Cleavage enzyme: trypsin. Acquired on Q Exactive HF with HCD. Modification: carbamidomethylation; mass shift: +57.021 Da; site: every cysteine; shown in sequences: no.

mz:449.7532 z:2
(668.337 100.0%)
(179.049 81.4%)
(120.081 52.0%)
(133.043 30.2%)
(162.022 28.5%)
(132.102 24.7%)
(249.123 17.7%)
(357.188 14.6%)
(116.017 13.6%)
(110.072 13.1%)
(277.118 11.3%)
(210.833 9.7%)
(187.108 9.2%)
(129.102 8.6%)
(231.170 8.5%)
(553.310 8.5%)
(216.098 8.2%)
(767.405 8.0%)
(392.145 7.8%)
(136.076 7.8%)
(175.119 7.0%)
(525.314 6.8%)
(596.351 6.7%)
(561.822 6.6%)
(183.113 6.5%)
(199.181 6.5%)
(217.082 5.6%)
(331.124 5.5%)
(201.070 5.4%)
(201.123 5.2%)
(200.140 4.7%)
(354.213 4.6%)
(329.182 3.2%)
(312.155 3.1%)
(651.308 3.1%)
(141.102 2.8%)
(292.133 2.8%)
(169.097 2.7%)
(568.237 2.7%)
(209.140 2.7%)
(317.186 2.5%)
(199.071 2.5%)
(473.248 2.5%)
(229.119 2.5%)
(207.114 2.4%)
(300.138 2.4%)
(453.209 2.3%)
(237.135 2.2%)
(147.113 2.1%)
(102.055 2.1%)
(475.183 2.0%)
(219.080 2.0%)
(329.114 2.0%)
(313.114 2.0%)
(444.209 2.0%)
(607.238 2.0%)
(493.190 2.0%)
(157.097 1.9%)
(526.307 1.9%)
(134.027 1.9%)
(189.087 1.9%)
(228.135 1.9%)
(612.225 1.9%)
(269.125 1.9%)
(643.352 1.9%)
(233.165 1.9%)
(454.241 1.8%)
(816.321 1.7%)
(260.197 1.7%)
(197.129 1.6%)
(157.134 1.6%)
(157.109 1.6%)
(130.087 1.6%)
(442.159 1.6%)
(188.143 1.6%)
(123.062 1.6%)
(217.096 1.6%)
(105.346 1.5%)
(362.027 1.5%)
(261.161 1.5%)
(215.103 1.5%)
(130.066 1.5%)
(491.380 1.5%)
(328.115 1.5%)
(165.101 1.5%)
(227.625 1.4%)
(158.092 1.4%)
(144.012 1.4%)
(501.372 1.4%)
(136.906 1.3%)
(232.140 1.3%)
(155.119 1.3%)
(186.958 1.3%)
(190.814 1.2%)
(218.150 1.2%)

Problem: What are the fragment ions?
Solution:
668.337  b6
132.102  y1
357.188  b3
231.170  y2
553.310  b5
767.405  b7
525.314  a5
312.155  int(PVD)
651.308  b6-NH3
102.055  imm E
269.125  b2-NH3
454.241  b4
227.625  b4++

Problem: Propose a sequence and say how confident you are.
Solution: REAPVDVL
Certainty: 0.95

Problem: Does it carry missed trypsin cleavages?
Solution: Count: 1. Location: after R1.

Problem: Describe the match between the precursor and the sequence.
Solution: By calculation the m/z is 449.7533, which means an error of -0.1 ppm.

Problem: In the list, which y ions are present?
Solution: y1 and y2.